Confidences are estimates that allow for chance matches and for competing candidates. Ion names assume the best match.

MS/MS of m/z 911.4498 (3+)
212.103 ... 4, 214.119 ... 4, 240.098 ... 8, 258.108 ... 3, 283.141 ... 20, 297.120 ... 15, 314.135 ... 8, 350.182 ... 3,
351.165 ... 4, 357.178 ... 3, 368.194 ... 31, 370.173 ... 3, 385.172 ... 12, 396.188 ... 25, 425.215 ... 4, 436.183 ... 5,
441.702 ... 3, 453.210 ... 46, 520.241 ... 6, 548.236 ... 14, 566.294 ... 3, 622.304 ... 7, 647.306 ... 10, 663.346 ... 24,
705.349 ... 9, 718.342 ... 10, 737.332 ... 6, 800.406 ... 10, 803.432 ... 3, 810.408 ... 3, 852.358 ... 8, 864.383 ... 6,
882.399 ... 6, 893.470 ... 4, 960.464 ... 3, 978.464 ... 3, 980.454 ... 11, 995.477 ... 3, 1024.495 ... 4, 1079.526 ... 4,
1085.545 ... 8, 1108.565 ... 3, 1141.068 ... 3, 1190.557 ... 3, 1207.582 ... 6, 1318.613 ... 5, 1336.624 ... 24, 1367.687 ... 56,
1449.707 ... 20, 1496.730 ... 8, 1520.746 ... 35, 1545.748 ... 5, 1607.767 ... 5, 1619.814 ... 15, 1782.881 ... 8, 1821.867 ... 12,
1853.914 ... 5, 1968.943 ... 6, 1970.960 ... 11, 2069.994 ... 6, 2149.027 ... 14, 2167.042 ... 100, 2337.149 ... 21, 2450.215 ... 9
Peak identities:
mz,ion
212.103,a2
214.119,GVG internal
240.098,b2
258.108,EQ internal
297.120,b3
314.135,PTD internal
357.178,EQV internal
368.194,a4
385.172,PTDA internal
396.188,b4
425.215,a5
436.183,b5-NH3
453.210,b5
548.236,PTDAY internal
566.294,b6
622.304,y6
647.306,PTDAYV internal
663.346,b7
737.332,y7
810.408,y15^2
852.358,y8
980.454,y9
1079.526,y10
1190.557,y11-NH3
1207.582,y11
1318.613,y12-H2O
1336.624,y12
1449.707,y13
1520.746,y14
1619.814,y15
1782.881,y16
1853.914,y17
1968.943,y18
2069.994,y19
2149.027,y20-H2O
2167.042,y20
2337.149,y22
Proposed peptide: [Gln->pyro-Glu]-QQGVGLPTDAYVAIEQVKDDGTSTEK 99%
Modified residues: cyclisation to pyroglutamate on the N-terminus; Formula: C117H186N30O45; Calculated monoisotopic mass: 2731.3188 Da; Error: +3.2 ppm; Explained intensity: 71%; Cleavages seen: 19 of 25; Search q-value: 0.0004; Precursor neutral mass: 2731.328 Da; Order not fixed by the main ion series: Q1-Q2, G21-K26

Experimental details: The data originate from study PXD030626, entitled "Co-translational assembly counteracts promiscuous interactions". Species of origin: Saccharomyces cerevisiae. Sample conditions: material: affinity pull-down eluate. Digestion was done with trypsin. The experiment used Orbitrap Fusion Lumos as its mass spectrometer. Where isotope peaks gave a fragment's charge, it was converted to its singly charged m/z.